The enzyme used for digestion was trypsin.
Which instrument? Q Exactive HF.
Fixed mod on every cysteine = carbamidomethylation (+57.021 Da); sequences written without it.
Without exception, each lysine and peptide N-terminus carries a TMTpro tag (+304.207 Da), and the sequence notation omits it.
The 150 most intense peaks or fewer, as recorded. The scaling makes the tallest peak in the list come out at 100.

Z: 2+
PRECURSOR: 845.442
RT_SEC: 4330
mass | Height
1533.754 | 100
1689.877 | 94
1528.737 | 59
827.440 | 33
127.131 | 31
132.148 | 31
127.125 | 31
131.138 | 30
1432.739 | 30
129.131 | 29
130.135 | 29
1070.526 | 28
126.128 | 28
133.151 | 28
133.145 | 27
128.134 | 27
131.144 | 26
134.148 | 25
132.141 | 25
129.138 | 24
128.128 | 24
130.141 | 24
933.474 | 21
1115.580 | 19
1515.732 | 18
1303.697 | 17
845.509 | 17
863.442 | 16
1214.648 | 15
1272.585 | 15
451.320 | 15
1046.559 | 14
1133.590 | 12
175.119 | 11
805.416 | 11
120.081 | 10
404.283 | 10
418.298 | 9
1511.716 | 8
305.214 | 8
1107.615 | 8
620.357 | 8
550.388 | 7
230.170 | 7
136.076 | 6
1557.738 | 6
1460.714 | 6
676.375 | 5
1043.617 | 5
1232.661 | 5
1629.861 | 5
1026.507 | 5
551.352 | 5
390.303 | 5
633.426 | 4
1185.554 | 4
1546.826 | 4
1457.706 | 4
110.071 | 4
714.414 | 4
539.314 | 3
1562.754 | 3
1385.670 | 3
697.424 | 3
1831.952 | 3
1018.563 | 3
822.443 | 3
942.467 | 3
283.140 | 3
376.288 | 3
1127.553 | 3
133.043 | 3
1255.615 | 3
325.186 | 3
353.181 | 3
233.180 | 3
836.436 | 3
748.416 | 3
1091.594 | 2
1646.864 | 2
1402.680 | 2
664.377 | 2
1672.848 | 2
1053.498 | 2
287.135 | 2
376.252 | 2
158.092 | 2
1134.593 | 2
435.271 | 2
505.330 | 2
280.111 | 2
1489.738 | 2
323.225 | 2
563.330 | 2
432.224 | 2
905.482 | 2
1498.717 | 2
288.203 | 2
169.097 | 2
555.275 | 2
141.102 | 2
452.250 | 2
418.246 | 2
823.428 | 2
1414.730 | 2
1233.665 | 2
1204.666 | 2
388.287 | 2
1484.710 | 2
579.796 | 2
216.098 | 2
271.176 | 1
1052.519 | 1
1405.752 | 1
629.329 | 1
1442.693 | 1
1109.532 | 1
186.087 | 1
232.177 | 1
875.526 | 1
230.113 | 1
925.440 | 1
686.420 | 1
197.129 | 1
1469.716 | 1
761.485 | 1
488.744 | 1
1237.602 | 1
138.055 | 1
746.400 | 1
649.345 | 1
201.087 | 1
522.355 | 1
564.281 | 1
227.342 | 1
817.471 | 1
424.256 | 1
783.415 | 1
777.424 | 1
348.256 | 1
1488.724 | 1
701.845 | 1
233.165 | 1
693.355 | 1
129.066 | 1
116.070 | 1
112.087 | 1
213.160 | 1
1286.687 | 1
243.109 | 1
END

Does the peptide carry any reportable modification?
No, none.

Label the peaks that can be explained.
y1 175.12
y2 288.20
y3 435.27
y4 563.33
y5 664.38
y6 827.44
y7 942.47
y8 1070.53
y9 1185.55
y10 1272.59
b1 418.30
b2 505.33
b3 620.36
b4 748.42
b5 863.44
b6 1026.51
b7 1127.55
b8 1255.62
b9 1402.68
y1-NH3 158.09
y2-NH3 271.18
y3-NH3 418.25
y7-NH3 925.44
y8-H2O 1052.52
y8-NH3 1053.50
b8-H2O 1237.60
a1 390.30
prec-H2O 2+ 836.44
prec 1689.88
imm. R-NH3 112.09
imm. F 120.08
imm. Y 136.08
whole tag 305.21
reporter 126.13
reporter 127.13
reporter 127.13
reporter 128.13
reporter 128.13
reporter 129.13
reporter 129.14
reporter 130.14
reporter 130.14
reporter 131.14
reporter 131.14
reporter 132.14
reporter 132.15
reporter 133.15
reporter 133.15
reporter 134.15

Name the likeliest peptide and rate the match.
LSDQDYTQFIR 99%
Another precursor seems to contribute: AYHEQLSVAEITNACFEPANQM[Oxidation]VK (4+, m/z 844.43): y1 451.32, b2 539.31, y2 550.39, b3 676.38, y3 697.42, b4 805.42, b5 933.47, b6 1046.56, y7 1107.62, b7 1133.59, b8 1232.66, b9 1303.70, b10 1432.74, b12 1646.86, b14 1831.95